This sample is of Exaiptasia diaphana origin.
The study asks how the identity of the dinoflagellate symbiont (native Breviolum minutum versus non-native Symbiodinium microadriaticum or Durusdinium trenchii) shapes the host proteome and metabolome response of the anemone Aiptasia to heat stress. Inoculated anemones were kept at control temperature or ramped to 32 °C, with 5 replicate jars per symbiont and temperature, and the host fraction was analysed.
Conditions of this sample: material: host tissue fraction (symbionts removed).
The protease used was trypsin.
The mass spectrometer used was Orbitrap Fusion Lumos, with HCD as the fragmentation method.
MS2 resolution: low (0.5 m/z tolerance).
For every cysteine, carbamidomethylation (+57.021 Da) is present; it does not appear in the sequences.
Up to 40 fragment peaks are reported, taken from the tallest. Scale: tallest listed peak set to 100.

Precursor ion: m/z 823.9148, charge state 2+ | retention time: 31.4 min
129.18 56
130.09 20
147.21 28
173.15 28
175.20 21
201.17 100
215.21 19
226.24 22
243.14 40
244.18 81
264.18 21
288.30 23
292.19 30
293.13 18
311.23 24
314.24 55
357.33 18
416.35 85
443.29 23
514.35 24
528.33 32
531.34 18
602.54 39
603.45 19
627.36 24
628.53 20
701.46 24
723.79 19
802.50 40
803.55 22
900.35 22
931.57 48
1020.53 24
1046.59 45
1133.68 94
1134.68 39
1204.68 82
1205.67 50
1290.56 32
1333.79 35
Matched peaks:
147.21 → y1+ +K
416.35 → y3+ +LR
531.34 → y4+ +D
602.54 → y5+ +A
701.46 → y6+ +V
802.50 → y7+ +T
931.57 → y8+ +E
1046.59 → y9+ +D
1133.68 → y10+ +S
1204.68 → y11+ +A
1333.79 → y12+ +E
201.17 → b2+ +AE
314.24 → b3+ +L
443.29 → b4+ +E
514.35 → b5+ +A
129.18 → y1-H2O+
173.15 → a2+
603.45 → y5+ 13C
803.55 → y7+ 13C
1134.68 → y10+ 13C
1205.67 → y11+ 13C
Putative peptide: AELEASDETVADLRK
Confidence in the match: 0.99
PTMs: none; Formula: C68H115N19O28; Precursor error: -0.5 ppm; Share of listed intensity explained: 65%; Bond coverage: 12 of 14; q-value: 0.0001; Protein: Uncharacterized protein (A0A913WWE5); Taxon: Exaiptasia diaphana; Order not fixed by the main ion series: A1-E2, L13-R14